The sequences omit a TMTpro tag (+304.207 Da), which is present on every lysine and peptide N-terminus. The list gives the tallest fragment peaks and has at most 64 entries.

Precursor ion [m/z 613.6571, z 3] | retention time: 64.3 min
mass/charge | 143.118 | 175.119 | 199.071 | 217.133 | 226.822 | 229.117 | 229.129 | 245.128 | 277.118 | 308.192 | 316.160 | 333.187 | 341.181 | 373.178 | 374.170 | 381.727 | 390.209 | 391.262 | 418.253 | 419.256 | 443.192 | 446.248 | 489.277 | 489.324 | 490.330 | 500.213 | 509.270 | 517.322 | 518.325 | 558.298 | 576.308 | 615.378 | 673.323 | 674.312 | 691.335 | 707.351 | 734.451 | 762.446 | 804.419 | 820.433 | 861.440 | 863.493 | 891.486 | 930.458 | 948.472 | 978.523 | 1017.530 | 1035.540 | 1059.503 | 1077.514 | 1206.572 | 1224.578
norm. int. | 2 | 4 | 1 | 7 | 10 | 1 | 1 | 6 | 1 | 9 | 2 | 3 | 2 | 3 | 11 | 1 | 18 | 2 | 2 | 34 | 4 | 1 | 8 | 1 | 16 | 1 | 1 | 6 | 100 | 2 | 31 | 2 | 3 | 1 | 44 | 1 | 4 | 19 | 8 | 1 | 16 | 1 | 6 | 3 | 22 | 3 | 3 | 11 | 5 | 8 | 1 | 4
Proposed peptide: NVPFESGIDSVGSAR
Reliability: 0.99
Calculated monoisotopic mass: 1837.9495 Da | Matched intensity: 91% | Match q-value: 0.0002 | Stretches of unproven order: S13-A14
Marked peaks:
518.325: b2
691.335: y7
419.256: b1
576.308: y6
948.472: y10
762.446: b4
390.209: y4
490.330: a2
861.440: y9
1035.540: b7
374.170: int. PFE
1077.514: y11
489.277: y5
804.419: y8
217.133: int. PF-CO
891.486: b5
245.128: int. PF
1059.503: y11-H2O
734.451: a4
175.119: y1
1224.578: y12
673.323: y7-H2O
373.178: y4-NH3
333.187: y3
930.458: y10-H2O
978.523: b6
1017.530: b7-H2O
615.378: b3
558.298: y6-H2O
391.262: a1
316.160: y3-NH3
863.493: a5
674.312: y7-NH3
1206.572: y12-H2O
229.129: y2-NH3
277.118: int. FE
229.117: int. ID

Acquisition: The proteins had been digested by trypsin. Measurements were performed with Orbitrap Fusion Lumos as the instrument.